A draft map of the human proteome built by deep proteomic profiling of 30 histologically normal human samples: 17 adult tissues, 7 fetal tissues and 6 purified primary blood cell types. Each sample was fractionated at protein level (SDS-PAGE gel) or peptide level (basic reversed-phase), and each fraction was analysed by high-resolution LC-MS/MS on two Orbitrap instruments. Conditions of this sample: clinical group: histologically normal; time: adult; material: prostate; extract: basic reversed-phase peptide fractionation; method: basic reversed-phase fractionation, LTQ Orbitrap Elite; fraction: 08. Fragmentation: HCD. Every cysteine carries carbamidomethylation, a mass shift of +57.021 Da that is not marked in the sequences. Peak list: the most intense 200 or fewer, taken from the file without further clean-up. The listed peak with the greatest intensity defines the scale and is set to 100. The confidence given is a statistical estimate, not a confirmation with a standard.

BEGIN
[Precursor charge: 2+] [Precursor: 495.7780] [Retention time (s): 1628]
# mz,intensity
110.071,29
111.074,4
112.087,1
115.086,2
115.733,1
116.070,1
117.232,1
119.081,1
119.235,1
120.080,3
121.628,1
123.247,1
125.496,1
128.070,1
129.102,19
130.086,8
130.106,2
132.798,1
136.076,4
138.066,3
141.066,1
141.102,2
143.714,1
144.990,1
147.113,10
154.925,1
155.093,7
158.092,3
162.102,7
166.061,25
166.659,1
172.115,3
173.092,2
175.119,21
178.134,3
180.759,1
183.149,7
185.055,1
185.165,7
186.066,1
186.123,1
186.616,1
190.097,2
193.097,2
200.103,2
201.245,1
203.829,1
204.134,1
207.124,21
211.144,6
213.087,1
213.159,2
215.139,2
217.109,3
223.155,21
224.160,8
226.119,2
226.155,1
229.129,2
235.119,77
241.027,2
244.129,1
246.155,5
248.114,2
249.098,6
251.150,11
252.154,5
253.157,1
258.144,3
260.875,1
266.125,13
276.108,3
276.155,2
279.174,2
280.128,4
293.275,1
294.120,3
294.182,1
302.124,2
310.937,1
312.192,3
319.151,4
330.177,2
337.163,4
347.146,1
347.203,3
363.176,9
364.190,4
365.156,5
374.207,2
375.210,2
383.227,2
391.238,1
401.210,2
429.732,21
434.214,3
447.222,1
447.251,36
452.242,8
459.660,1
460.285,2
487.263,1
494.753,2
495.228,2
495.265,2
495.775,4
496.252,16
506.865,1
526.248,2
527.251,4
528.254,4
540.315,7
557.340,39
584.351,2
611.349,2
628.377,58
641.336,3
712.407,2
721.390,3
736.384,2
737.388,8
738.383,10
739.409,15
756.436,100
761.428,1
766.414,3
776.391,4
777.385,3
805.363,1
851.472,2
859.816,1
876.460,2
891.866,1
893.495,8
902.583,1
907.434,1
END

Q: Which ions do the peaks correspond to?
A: 175.119 y1 +R, 246.155 y2 +A, 347.203 y3 +T, 460.285 y4 +L, 557.340 y5 +P, 279.174 y5^2, 628.377 y6 +A, 756.436 y7 +Q, 893.495 y8 +H, 447.251 y8^2, 235.119 b2 +PH, 363.176 b3 +Q, 434.214 b4 +A, 158.092 y1-17, 229.129 y2-17, 330.177 y3-17, 540.315 y5-17, 611.349 y6-17, 739.409 y7-17, 876.460 y8-17, 217.109 b2-18, 207.124 a2, 487.263 prec-17^2, 495.775 prec^2, 173.092 internal TA, 183.149 internal PL-28, 200.103 internal QA, 211.144 internal PL, 215.139 internal LT, 266.125 internal HQ, 294.182 internal PLT-18, 312.192 internal PLT, 337.163 internal HQA, 383.227 internal APLT, 110.071 imm(H), 112.087 imm(R-17), 111.074 imm(H) iso1

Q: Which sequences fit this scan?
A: PHQAPLTAR, very strong

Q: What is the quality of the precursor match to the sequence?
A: Against the calculated m/z of 495.7776, the error is +0.8 ppm.

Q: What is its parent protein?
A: Ras-like protein family member 12 (RASL12, Q9NYN1), residues 205 to 213.

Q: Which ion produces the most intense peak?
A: m/z 756.436 is due to y7, that is, the last 7 residues (QAPLTAR), charge 1+.